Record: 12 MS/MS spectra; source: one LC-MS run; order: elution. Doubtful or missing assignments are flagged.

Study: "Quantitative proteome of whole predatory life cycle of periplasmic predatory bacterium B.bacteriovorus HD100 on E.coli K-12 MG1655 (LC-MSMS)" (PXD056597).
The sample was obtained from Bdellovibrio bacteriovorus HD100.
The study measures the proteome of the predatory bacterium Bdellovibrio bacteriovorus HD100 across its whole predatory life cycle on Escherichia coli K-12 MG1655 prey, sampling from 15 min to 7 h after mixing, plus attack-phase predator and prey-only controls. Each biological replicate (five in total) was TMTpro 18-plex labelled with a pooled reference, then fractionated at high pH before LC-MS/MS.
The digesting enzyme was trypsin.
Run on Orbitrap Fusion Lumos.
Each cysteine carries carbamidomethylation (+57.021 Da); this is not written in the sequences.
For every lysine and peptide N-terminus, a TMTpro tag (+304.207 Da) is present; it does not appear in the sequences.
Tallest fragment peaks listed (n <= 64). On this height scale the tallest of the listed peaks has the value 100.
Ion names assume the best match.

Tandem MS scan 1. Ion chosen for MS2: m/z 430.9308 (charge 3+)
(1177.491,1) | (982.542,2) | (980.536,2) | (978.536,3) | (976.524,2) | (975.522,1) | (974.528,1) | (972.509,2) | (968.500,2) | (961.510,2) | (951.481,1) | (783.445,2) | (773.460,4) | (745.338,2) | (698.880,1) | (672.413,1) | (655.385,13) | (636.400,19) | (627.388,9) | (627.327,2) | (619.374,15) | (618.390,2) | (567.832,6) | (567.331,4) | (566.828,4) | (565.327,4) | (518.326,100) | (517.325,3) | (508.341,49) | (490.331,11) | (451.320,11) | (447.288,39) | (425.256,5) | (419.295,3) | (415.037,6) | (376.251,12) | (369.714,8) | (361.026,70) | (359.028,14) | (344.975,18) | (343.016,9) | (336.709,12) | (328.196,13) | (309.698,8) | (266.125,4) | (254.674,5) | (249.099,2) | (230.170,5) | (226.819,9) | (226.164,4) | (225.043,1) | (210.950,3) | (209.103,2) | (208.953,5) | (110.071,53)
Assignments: imm H at 110.071 | int. AH at 209.103 | y1++ at 226.164 | y2++ at 254.674 | int. HQ at 266.125 | b4++ at 328.196 | b1 at 376.251 | a2 at 419.295 | precursor-NH3+++ at 425.256 | b2 at 447.288 | y1 at 451.320 | a3 at 490.331 | y2 at 508.341 | b3 at 518.326 | y3-H2O at 618.390 | y3-NH3 at 619.374 | a4 at 627.388 | y3 at 636.400 | b4 at 655.385 | y4 at 773.460 | b5 at 783.445
Best candidate: AAAHQGK (99%)
Theoretical neutral mass: 1289.7701 Da
Matched intensity: 63%
From protein: Uracil-DNA glycosylase (ung, Q6MHP0)

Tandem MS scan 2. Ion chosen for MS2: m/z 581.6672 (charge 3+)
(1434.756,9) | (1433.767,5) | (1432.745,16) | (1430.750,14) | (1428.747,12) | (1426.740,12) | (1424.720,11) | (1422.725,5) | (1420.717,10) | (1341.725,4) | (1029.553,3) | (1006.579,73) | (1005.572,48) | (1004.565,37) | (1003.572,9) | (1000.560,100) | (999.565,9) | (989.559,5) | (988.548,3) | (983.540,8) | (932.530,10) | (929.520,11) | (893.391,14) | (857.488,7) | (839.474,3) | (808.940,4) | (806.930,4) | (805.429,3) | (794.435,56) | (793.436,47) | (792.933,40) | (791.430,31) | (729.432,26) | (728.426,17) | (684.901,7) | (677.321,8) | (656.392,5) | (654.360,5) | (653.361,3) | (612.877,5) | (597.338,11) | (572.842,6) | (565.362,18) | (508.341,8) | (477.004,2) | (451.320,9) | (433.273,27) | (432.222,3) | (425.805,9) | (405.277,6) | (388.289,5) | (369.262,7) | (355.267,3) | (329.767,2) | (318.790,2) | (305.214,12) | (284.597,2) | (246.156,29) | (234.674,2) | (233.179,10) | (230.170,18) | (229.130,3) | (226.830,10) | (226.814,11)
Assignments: y2-NH3 at 229.130 | y2 at 246.156 | tag ion at 305.214 | b1++ at 369.262 | b2++ at 425.805 | y4 at 432.222 | b6++ at 612.877 | b7++ at 656.392 | y7 at 677.321 | b8++ at 684.901 | y9 at 893.391
Best candidate: KISESASGEAR (90%)
Theoretical neutral mass: 1741.9820 Da
Matched intensity: 11%
From protein: N-methylhydantoinase B (hyuB, Q6MP11)

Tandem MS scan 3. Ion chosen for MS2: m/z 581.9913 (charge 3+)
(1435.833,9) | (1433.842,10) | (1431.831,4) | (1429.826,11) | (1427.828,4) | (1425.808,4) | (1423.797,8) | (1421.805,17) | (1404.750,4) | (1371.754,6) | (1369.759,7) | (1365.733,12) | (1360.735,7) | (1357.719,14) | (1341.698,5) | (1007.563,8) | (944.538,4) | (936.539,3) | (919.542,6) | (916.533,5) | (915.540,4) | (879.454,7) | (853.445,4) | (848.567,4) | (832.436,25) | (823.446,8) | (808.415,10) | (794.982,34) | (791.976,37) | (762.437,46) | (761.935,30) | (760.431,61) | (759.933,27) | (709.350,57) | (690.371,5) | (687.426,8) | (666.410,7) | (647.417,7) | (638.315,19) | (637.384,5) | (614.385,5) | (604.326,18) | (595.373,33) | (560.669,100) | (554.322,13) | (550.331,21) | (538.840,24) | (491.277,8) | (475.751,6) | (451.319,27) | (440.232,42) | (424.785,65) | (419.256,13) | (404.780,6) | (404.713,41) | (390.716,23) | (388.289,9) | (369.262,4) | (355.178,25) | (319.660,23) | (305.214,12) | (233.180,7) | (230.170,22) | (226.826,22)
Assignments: tag ion at 305.214 | y1 at 451.319 | b2 at 491.277 | y3 at 595.373 | b3 at 638.315 | y4 at 666.410 | b4 at 709.350 | b5 at 808.415 | b6 at 879.454 | y8 at 936.539
Best candidate: ADM[Oxidation]AVAAAGAGSK (99%)
Theoretical neutral mass: 1742.9482 Da
Matched intensity: 16%
From protein: Polyhydroxyalkanoic acid system protein (Bd3312, Q6MI58)

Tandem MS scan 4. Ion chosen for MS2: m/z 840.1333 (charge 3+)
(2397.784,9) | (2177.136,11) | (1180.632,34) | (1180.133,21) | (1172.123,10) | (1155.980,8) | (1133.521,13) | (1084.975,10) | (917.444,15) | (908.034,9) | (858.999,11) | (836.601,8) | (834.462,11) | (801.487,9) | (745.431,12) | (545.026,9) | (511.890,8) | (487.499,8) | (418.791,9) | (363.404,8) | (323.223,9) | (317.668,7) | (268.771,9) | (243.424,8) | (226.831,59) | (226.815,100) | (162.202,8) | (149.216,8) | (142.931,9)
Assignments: b2++ at 418.791 | b9++ at 801.487 | precursor-NH3+++ at 834.462 | b2 at 836.601 | b11++ at 908.034 | y9 at 917.444 | y11 at 1133.521
Best candidate: KVIIEGHTDNVGSAEANR (60%)

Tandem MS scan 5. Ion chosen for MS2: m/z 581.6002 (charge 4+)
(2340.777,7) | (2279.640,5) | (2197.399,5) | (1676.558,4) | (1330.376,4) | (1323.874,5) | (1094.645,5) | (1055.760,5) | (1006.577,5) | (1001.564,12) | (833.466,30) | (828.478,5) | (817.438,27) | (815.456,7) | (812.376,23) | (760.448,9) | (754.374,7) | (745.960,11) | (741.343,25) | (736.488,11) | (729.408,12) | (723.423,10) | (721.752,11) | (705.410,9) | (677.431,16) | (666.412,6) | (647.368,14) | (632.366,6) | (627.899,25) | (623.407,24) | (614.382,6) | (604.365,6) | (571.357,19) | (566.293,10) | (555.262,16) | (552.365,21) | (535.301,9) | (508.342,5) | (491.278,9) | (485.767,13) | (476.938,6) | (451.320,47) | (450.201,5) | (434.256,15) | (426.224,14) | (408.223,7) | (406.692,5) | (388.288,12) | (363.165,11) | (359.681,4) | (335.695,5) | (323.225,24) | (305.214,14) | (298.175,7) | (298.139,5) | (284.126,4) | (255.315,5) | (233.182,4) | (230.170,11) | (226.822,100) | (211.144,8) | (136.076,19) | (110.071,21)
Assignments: imm H at 110.071 | tag ion at 305.214 | y1 at 451.320 | b6++ at 485.767 | b2 at 491.278 | b7++ at 535.301 | y4++ at 571.357 | b3 at 604.365 | y5++ at 627.899 | y6++ at 677.431 | b4 at 705.410 | y7++ at 745.960 | b5-H2O at 815.456 | b5 at 833.466
Best candidate: ADLTQHVIKEEK (99%)
Theoretical neutral mass: 2322.3729 Da
Matched intensity: 29%
From protein: Uncharacterized protein (Bd3823, Q6MGU8)

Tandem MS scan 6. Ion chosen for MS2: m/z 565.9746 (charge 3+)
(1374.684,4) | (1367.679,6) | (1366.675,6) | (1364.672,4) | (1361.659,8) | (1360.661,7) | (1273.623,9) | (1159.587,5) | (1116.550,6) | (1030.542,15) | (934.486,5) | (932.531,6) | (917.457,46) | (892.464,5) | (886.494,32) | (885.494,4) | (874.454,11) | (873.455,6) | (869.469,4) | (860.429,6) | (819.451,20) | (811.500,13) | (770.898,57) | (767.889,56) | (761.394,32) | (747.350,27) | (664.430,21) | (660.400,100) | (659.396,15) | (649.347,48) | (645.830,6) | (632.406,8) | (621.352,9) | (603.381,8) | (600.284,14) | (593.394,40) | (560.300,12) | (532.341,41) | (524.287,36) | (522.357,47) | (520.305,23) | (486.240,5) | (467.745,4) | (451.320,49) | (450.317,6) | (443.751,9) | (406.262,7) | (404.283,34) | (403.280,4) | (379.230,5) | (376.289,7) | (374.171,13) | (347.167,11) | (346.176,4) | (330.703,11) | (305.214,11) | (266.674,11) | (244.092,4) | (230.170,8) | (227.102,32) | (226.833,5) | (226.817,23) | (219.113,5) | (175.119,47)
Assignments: y1 at 175.119 | tag ion at 305.214 | y3 at 347.167 | b1 at 406.262 | y8++ at 467.745 | y4-NH3 at 486.240 | b2 at 520.305 | y9++ at 524.287 | precursor-NH3+++ at 560.300 | y5-NH3 at 600.284 | a3 at 621.352 | y11++ at 645.830 | b3 at 649.347 | y6-NH3 at 747.350 | b11++ at 761.394 | b5 at 819.451 | y7-NH3 at 860.429 | y8-NH3 at 917.457 | b6 at 932.531 | y8 at 934.486 | y9-NH3 at 1030.542 | y10-NH3 at 1159.587 | y11-NH3 at 1273.623
Best candidate: TNELGLFNRGDR (65%); or TNELGIFNRGDR (35%)
Looks chimeric with: VQQPEFAAAK/3 at m/z 566.33, with y1 at 451.320 | y2 at 522.357 | b2 at 532.341 | y3 at 593.394 | b3 at 660.400 | y4 at 664.430 | y5 at 811.500 | b5 at 886.494

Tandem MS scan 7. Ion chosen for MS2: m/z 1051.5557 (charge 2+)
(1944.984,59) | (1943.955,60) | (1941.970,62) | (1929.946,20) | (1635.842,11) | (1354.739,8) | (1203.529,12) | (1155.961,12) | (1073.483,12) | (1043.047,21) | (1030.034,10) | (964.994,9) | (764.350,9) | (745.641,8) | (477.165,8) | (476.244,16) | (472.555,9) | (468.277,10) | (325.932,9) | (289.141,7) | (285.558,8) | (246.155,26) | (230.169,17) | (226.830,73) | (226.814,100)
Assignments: y2 at 246.155 | b1 at 468.277 | y4 at 476.244 | precursor-NH3++ at 1043.047 | y9 at 1073.483
Best candidate: YKEYFASETEAR (90%)
Theoretical neutral mass: 2101.0977 Da
Matched intensity: 14%
From protein: NADP-dependent malic enzyme (B9G79_09885, A0A1Z3N8R4)

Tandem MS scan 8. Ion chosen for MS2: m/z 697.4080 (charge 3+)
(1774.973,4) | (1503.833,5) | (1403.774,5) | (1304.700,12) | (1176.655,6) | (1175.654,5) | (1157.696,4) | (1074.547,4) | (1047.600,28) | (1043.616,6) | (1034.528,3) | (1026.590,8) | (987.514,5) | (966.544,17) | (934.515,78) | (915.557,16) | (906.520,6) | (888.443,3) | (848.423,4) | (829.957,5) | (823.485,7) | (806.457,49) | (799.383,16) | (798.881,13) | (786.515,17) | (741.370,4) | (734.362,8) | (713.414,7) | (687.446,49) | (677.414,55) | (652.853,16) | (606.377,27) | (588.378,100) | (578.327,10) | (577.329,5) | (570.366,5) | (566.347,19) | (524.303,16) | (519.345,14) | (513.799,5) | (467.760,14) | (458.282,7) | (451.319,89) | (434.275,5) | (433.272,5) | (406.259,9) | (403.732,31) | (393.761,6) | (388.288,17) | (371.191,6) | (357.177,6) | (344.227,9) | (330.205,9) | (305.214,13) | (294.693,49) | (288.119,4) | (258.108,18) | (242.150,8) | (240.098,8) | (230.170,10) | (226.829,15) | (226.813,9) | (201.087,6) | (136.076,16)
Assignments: int. AE at 201.087 | int. EQ-H2O at 240.098 | int. QI at 242.150 | int. EQ at 258.108 | int. SAE at 288.119 | y2++ at 294.693 | tag ion at 305.214 | y3++ at 344.227 | int. QEV at 357.177 | int. EQI at 371.191 | y4++ at 393.761 | b1 at 406.259 | y1 at 451.319 | y5++ at 458.282 | y6-NH3++ at 513.799 | b2 at 519.345 | y2-H2O at 570.366 | y2 at 588.378 | b3 at 606.377 | b4 at 677.414 | y3 at 687.446 | y4 at 786.515 | b5 at 806.457 | a6 at 906.520 | y5 at 915.557 | b6 at 934.515 | y6-NH3 at 1026.590 | y6 at 1043.616 | b7 at 1047.600 | b8 at 1175.654 | b8 isotope at 1176.655 | b9 at 1304.700 | b10 at 1403.774
Best candidate: TLSAEQIQEVVHK (99%)
Theoretical neutral mass: 2089.2028 Da
Matched intensity: 70%
From protein: Putative octaprenyl-diphosphate synthase (Bd1723, Q6MMB3)
Looks chimeric with: DGYTFVSHQQEVGTGYFDK/4 at m/z 697.35, with y2 at 566.347 | y3 at 713.414 | b4 at 741.370 | b5 at 888.443 | b6 at 987.514 | b7 at 1074.547

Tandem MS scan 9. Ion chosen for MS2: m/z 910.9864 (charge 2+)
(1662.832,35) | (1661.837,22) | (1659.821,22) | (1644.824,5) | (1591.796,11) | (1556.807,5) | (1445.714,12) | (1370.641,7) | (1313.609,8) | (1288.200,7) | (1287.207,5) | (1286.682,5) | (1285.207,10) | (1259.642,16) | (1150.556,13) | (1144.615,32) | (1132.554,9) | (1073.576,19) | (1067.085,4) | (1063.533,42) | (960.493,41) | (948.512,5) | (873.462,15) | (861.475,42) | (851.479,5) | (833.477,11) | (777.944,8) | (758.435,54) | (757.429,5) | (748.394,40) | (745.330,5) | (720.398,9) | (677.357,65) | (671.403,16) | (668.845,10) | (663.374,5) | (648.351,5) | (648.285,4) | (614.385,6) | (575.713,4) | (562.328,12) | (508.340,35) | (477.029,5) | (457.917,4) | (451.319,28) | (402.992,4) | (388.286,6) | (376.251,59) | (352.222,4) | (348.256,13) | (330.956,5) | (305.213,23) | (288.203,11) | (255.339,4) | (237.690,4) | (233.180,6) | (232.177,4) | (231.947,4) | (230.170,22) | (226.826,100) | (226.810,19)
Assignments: tag ion at 305.213 | a1 at 348.256 | b1 at 376.251 | y1 at 451.319 | y2 at 508.340 | b2 at 562.328 | y3 at 671.403 | b3 at 677.357 | a4 at 720.398 | b4 at 748.394 | y4 at 758.435 | a5 at 833.477 | b5 at 861.475 | y5 at 873.462 | b6 at 948.512 | y6 at 960.493 | b7 at 1063.533 | y7 at 1073.576 | b8-H2O at 1132.554 | y8 at 1144.615 | y9 at 1259.642 | b10 at 1370.641 | y10 at 1445.714
Best candidate: AWDAISDSYGK (99%)
Theoretical neutral mass: 1819.9602 Da
Matched intensity: 60%
From protein: Coiled coil domain-containing protein (Bd3498, Q6MHP2)

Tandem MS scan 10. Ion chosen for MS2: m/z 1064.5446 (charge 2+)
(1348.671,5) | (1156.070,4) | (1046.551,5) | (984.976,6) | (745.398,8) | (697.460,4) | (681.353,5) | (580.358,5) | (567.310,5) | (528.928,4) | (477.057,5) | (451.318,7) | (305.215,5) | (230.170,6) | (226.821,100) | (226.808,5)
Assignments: tag ion at 305.215 | y1 at 451.318 | b2 at 567.310 | y2 at 580.358 | b3 at 681.353 | y9 at 1348.671
Best candidate: FDNVSGSFQFDEK (90%)
Theoretical neutral mass: 2127.0770 Da
Matched intensity: 18%
From protein: Putative exported protein (Bd3088, Q6MIR2)

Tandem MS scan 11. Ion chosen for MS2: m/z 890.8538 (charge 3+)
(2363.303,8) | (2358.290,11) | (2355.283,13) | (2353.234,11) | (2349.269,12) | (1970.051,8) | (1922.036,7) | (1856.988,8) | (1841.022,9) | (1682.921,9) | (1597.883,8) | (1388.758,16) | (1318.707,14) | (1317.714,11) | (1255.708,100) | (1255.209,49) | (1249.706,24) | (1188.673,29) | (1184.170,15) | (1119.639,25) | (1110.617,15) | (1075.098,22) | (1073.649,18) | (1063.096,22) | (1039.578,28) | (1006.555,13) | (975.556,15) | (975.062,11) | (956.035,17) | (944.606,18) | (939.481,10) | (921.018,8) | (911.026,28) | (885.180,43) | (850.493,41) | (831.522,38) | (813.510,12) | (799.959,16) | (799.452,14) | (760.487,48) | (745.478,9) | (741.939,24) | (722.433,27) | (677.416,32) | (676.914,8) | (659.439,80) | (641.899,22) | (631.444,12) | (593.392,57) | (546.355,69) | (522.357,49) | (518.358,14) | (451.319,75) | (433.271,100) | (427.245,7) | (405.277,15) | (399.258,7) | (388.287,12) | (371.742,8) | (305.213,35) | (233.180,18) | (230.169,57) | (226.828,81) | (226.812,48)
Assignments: tag ion at 305.213 | int. LLTA at 399.258 | a1 at 405.277 | b1 at 433.271 | y1 at 451.319 | a2 at 518.358 | y2 at 522.357 | b2 at 546.355 | y3 at 593.392 | a3 at 631.444 | y6++ at 641.899 | b3 at 659.439 | y7++ at 677.416 | y4 at 722.433 | y8++ at 741.939 | b4 at 760.487 | y9++ at 799.452 | y9++ isotope at 799.959 | b5-H2O at 813.510 | b5 at 831.522 | y5 at 850.493 | precursor-NH3+++ at 885.180 | b11++ at 911.026 | b6 at 944.606 | y12++ at 956.035 | b12++ at 975.062 | b12++ isotope at 975.556 | y13++ at 1006.555 | b13++ at 1039.578 | y14++ at 1063.096 | b7 at 1073.649 | b14++ at 1075.098 | b15++ at 1110.617 | y15++ at 1119.639 | b8 at 1188.673 | b9 at 1317.714 | b9 isotope at 1318.707 | b10 at 1388.758 | y9 at 1597.883
Best candidate: QLLTALEDEAKQEAAK (99%)
Theoretical neutral mass: 2669.5421 Da
Matched intensity: 67%
From protein: Ribonuclease Y 1 (rny1, Q6MNQ3)

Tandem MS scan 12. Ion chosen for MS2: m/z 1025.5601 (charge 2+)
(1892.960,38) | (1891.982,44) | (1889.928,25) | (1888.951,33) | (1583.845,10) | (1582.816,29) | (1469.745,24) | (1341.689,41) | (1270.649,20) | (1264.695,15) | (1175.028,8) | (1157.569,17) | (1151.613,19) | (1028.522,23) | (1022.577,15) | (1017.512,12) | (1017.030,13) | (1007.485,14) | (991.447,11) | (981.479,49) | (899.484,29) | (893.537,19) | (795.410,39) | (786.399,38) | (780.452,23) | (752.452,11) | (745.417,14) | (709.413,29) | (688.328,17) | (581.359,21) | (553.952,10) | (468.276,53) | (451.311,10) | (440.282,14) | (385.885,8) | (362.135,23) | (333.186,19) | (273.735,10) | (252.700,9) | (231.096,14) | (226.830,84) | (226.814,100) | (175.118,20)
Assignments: y1 at 175.118 | y3 at 333.186 | a1 at 440.282 | b1 at 468.276 | b2 at 581.359 | b3 at 709.413 | a4 at 752.452 | b4 at 780.452 | y7 at 786.399 | b5 at 893.537 | y8 at 899.484 | precursor-NH3++ at 1017.030 | b6 at 1022.577 | y9 at 1028.522 | b7 at 1151.613 | y10 at 1157.569 | b8 at 1264.695 | y11 at 1270.649 | y12 at 1341.689 | y13 at 1469.745 | y14 at 1582.816
Best candidate: YLQALEELPLNEGTR (99%)
Theoretical neutral mass: 2049.1067 Da
Matched intensity: 46%
From protein: Chemotaxis protein (tsr, Q6MR38)